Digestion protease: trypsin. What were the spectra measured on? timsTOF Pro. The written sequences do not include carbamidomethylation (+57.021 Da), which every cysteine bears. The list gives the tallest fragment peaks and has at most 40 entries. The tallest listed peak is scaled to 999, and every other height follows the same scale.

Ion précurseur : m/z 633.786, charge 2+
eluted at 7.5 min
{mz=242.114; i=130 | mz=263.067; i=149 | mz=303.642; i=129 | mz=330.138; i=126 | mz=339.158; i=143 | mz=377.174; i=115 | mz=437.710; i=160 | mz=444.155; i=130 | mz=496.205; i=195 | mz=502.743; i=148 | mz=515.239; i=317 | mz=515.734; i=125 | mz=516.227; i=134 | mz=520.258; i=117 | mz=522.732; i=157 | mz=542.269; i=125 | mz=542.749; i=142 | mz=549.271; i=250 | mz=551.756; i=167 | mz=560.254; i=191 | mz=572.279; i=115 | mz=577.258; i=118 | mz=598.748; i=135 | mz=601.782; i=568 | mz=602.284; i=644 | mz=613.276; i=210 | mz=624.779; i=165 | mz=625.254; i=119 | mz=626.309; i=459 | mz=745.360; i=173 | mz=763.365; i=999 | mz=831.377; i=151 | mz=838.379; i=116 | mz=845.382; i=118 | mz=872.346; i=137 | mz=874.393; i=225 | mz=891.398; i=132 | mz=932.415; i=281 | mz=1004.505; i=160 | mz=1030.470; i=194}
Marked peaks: y6 = 626.31; y7 +H = 763.37; y9 +LQ = 1004.51; b2 +M(+15.99)D = 263.07; b8 = 872.35; y7-H2O = 745.36; y8-NH3 = 874.39; y10-NH3++ = 551.76; p-H2O++ = 624.78
Peptide call: M(+15.99)DLQHGSSFTK (leaning)
Neutral mass: 1265.557 Da